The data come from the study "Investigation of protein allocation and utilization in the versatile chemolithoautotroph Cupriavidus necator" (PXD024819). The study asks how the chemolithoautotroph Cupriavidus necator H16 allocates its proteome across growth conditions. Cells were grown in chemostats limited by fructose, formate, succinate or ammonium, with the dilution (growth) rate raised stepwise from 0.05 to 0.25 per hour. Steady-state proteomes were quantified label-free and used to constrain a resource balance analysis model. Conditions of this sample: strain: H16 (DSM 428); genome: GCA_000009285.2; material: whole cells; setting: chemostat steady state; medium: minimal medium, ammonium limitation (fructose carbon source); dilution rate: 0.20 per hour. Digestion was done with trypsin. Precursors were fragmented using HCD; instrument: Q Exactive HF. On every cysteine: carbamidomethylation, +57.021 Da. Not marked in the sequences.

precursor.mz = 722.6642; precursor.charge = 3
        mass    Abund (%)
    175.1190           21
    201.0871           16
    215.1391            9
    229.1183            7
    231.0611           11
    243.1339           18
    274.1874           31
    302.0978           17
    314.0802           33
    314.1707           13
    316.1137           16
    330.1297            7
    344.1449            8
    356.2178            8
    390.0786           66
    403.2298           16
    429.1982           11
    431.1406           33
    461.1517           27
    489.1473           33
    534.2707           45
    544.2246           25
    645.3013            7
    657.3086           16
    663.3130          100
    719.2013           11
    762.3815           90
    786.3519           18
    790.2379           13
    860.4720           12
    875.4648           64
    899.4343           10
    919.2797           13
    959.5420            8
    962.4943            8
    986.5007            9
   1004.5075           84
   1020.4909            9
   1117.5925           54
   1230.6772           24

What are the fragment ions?
y1 +R at 175.1190, y2 +V at 274.1874, y3 +E at 403.2298, y4 +M at 534.2707, y5 +E at 663.3130, y6 +V at 762.3815, y7 +L at 875.4648, y8 +E at 1004.5075, y9 +L at 1117.5925, y10 +L at 1230.6772, y5-H2O at 645.3013, y8-H2O at 986.5007, int. AE at 201.0871, int. EL-CO at 215.1391, int. VE at 229.1183, int. DD at 231.0611, int. EL at 243.1339, int. DDA at 302.0978, int. AEL at 314.1707, int. DAE at 316.1137, int. VDD at 330.1297, int. ELL at 356.2178, int. DAEL at 429.1982, int. DDAE at 431.1406

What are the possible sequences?
CDMVDDAELLELVEMEVR [confident]

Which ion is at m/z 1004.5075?
The ion observed at m/z 1004.5075 is y8. It represents the last 8 residues (ELVEMEVR), charge 1+.

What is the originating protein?
Elongation factor Tu (tuf1, Q0K5Z9), residues 138 to 155.

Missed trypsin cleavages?
None.

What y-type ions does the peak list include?
y1, y2, y3, y4, y5, y6, y7, y8, y9 and y10.